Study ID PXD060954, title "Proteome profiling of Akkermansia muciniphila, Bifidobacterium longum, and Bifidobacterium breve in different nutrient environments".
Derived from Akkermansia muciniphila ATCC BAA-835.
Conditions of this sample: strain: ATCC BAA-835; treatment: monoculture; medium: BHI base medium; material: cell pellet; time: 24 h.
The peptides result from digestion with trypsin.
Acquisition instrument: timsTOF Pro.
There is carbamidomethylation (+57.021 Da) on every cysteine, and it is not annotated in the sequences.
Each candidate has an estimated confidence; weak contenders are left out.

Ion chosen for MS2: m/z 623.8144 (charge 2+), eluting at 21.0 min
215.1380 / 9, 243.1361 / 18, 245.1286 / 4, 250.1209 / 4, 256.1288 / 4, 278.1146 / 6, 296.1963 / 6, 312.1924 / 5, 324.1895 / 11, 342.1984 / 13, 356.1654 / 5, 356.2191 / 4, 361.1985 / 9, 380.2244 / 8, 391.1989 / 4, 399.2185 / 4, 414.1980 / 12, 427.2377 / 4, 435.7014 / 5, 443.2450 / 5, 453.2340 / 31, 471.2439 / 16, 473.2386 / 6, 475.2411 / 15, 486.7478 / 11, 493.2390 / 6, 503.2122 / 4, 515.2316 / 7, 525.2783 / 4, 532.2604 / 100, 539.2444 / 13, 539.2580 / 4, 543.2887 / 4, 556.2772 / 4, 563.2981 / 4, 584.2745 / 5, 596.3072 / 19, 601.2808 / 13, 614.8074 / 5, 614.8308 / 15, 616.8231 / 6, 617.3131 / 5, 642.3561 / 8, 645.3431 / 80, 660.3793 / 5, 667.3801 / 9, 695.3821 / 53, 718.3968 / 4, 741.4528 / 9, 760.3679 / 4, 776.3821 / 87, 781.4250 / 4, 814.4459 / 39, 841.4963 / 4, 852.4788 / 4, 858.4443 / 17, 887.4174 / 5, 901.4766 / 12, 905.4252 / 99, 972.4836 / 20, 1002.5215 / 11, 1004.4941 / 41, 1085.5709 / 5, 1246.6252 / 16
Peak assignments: 361.1985: y2 +WR | 475.2411: y3 +N | 532.2604: y4 +G | 645.3431: y5 +L | 776.3821: y6 +M | 905.4252: y7 +E | 1004.4941: y8 +V | 243.1361: b2 +EL | 342.1984: b3 +V | 471.2439: b4 +E | 515.2316: y4-NH3 | 887.4174: y7-H2O | 324.1895: b3-H2O | 453.2340: b4-H2O | 584.2745: b5-H2O | 215.1380: a2 | 443.2450: a4 | 614.8074: prec-H2O++ | 1246.6252: prec | 245.1286: int(ML) | 473.2386: int(LVEM)
Sequences that fit:
#1 ELVEMLGNWR (99%)
Modifications: none
Molecular formula: C55H87N15O16S
Theoretical neutral mass: 1245.6176 Da
Precursor mass error: -2.7 ppm
Share of listed intensity explained: 60%
Residues the ladder does not order: E1-L2, W9-R10